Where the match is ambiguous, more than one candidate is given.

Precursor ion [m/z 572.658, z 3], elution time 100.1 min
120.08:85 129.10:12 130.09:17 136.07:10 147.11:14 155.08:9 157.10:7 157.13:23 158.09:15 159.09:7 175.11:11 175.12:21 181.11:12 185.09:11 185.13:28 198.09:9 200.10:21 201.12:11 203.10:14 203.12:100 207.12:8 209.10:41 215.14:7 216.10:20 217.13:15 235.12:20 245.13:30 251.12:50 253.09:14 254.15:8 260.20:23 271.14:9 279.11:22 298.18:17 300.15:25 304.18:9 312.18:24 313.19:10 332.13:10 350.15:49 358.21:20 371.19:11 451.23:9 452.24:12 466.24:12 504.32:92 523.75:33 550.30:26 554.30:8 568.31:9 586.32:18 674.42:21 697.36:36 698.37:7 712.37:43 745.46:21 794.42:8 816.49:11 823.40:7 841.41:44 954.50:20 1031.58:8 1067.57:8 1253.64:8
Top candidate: TTLAQAVSQAAGIPFLK
Confidence: confident, 99%
Lower-ranked matches: none in contention
Modified residues: none; Chemical formula: C78H130N20O23; Bonds covered: 9 of 16; Protein match: Shikimate kinase (NITMOv2_3438, A0A0K2GFU0); Residues: 20-36; Residues whose order the peaks leave open: L3-A6, S8-Q9, G12-I13, P14-F15
Peak annotations: y4 (504.32), immonium F (120.08), y2 (260.20), y6 (674.42), internal AAG (200.10), y7 (745.46), internal IPF (358.21), b6 (586.32), b3-H2O (298.18), y1-NH3 (130.09), y1 (147.11), b2 (203.10), y1-H2O (129.10), a2 (175.11), b2-H2O (185.09), y8 (816.49), internal LAQ (313.19), b6-H2O (568.31), internal AQA (271.14), y10 (1031.58)
Probably mixed in: FMALADLLEGTLEHR (3+), giving y1 (175.12), b2 (279.11), y2 (312.18), y4 (554.30), y6 (712.37), y7 (841.41), y8 (954.50), y11 (1253.64)

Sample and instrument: This sample is of Nitrospira moscoviensis origin. Conditions of this sample: run type: fraction series; strain: M-1; genome: NZ_CP011801.1; material: cells; medium: NOB mineral salts medium with nitrite; setting: membrane bioreactor, steady state; extract: soluble protein fraction, high pH reversed-phase fractionated; fraction: high pH fraction 8. Digestion: trypsin. For these measurements the instrument was Q Exactive.